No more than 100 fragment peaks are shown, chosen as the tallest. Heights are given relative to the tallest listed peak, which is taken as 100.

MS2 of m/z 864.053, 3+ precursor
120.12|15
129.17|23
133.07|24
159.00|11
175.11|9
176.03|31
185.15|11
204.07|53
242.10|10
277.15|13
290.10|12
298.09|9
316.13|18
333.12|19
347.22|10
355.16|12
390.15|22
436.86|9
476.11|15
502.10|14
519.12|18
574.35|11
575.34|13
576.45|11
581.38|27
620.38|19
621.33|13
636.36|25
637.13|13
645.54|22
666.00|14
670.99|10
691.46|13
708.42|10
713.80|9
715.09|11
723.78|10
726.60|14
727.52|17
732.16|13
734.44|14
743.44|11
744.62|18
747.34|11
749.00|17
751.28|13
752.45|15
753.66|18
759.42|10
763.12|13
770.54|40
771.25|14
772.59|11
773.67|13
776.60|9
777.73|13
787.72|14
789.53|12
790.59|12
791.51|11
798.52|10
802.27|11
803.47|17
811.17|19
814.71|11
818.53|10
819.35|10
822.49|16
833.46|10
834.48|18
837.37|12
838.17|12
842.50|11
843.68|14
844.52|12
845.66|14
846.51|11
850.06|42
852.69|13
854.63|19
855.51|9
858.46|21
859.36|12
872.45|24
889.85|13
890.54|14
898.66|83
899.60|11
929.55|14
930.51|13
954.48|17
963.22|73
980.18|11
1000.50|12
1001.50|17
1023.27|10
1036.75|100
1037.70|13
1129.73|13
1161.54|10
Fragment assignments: imm. F 120.12 | y1 175.11 | a1 176.03 | b1 204.07 | b2 333.12 | b3 390.15 | b4 519.12 | y5 636.36 | y11 2+ 645.54 | y13 2+ 770.54 | y7 822.49 | y14 2+ 834.48 | y16 2+ 898.66 | y17 2+ 963.22 | y18 2+ 1036.75 | y20 2+ 1129.73 | y10 1161.54
Possible identities:
- (carb)-C(cam)EGEFEAGQSYKPNKADWFAGR 0.90
Mods: carbamylation on the N-terminus and carbamidomethylation on C1
Calculated monoisotopic mass: 2589.1343 Da
Bond coverage: 13 of 21
Protein: 2-oxoglutarate dehydrogenase E1 component (N4G62_02840, A0ABU5LM14)
Observed mass: 2589.137 Da
Residues the ladder does not order: A7-G8, S10-Y11, P13-K15, A16-D17, W18-G21

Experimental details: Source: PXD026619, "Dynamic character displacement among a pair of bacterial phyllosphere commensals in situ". The study's record names Rhizobium sp. Leaf68 and Sphingomonas sp. Leaf257. Proteins were proteolysed with trypsin. Note that the data were acquired on Orbitrap Fusion with HCD fragmentation. Fragment m/z values are accurate only to about 0.5.